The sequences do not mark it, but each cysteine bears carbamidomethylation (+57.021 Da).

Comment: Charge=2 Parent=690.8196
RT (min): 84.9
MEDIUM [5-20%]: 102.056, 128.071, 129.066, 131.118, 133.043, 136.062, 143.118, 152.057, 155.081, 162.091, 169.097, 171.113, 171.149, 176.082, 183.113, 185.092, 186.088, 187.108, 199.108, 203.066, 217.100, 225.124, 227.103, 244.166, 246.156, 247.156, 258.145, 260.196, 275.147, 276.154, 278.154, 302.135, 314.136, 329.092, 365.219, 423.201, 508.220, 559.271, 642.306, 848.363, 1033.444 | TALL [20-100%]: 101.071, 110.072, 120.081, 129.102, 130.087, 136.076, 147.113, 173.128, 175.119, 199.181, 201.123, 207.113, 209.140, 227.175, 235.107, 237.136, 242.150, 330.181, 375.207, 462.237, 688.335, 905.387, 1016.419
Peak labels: 101.071 is imm Q | 102.056 is imm E | 120.081 is imm F | 129.102 is y1-H2O+ | 130.087 is y1-NH3+ | 133.043 is imm C(cam) | 147.113 is y1+ | 173.128 is internal SL-CO | 183.113 is internal SL-H2O | 185.092 is internal SP | 186.088 is internal QG | 199.108 is internal PE-CO | 201.123 is internal SL | 207.113 is a2+ | 217.100 is b2-H2O+ | 227.103 is internal PE | 235.107 is b2+ | 242.150 is internal LQ | 278.154 is y2+ | 314.136 is internal PES | 330.181 is b3-H2O+ | 375.207 is y3+ | 462.237 is y4+ | 508.220 is y9-H2O++ | 688.335 is y6+ | 848.363 is y7+ | 905.387 is y8+ | 1016.419 is y9-NH3+ | 1033.444 is y9+
Sequence: FSLQGCPESPMK
Confidence: confident
Monoisotopic mass: 1379.6214 Da | Precursor error: +2.4 ppm | Explained intensity: 60% | Cleavages seen: 9 of 11 | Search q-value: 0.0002 | Protein match: Serine palmitoyltransferase 1 (sptl-1, P91079) | Organism: Caenorhabditis elegans | Neutral mass: 1379.625 Da | Order taken from the database: F1-S2, P7-E8

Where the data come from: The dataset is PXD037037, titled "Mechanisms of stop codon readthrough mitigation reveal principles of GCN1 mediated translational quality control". The study's record names Caenorhabditis elegans and Homo sapiens. The enzyme used for digestion was trypsin. Tandem mass spectra were obtained on Q Exactive HF by means of HCD fragmentation.